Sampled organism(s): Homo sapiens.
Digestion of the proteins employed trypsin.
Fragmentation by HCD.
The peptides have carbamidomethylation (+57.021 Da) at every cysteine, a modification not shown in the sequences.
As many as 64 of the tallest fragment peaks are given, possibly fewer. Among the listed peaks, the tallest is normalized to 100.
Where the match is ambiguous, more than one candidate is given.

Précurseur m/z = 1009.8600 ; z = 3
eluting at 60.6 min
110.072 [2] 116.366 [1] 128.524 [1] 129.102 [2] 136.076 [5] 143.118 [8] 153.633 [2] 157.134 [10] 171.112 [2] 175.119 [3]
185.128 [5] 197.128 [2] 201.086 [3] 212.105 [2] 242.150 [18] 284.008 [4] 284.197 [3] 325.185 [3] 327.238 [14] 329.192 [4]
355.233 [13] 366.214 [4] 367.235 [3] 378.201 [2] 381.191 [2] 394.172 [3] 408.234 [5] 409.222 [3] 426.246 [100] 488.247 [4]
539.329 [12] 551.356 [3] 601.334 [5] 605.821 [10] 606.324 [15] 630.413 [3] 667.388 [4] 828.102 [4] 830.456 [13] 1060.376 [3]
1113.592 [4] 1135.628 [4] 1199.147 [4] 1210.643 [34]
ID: ALGILTYLGQSAAEAQTQPPWYQLPPGR via the M+1 peak (tentative, 45%); else ALGILTYLGQSAAEAQTQ(deam)PPWYQLPPGR (speculative, 15%); else ALGILTYLGQSAAEAQ(deam)TQPPWYQLPPGR (speculative, 15%); else ALGILTYLGQ(deam)SAAEAQTQPPWYQLPPGR (speculative, 15%)
Protein match: Leukocyte receptor cluster member 1 (LENG1, Q96BZ8)
Protein's organism: Homo sapiens
Peak annotations (best match):
426.246	y4
1210.643	y10
242.150	b3
606.324	y10++ iso1
327.238	a4
830.456	y7
355.233	b4
539.329	y5
605.821	y10++
157.134	a2
143.118	int LG-CO
136.076	imm. Y
185.128	b2
408.234	y4-H2O
329.192	y3
667.388	y6
1113.592	y9
409.222	y4-NH3
201.086	int AE
551.356	b6-H2O
175.119	y1
284.197	int LGI
381.191	int PPW
171.112	int LG
378.201	int LTY